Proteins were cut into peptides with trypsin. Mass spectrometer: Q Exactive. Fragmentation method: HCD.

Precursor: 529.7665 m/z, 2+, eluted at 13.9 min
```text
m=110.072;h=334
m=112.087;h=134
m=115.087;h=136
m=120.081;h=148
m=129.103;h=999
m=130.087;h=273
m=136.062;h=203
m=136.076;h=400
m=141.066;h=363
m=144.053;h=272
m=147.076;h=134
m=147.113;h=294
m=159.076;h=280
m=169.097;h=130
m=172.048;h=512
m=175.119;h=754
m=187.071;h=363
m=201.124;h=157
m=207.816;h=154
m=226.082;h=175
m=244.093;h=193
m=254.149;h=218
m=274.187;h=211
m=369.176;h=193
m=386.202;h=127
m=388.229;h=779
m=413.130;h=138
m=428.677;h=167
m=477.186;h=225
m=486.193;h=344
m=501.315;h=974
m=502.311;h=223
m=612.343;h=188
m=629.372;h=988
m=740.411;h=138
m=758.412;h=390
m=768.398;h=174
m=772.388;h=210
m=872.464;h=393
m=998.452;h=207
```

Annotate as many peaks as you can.
112.087  imm. R-NH3
159.076  a2
175.119  y1
187.071  b2
226.082  internal NE-H2O
244.093  internal NE
274.187  y2
388.229  y3
413.130  b4-NH3
501.315  y4
612.343  y5-NH3
629.372  y5
740.411  y6-H2O
758.412  y6
872.464  y7

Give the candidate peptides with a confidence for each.
1. ADNEQINVR 0.99

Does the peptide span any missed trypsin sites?
No site was missed.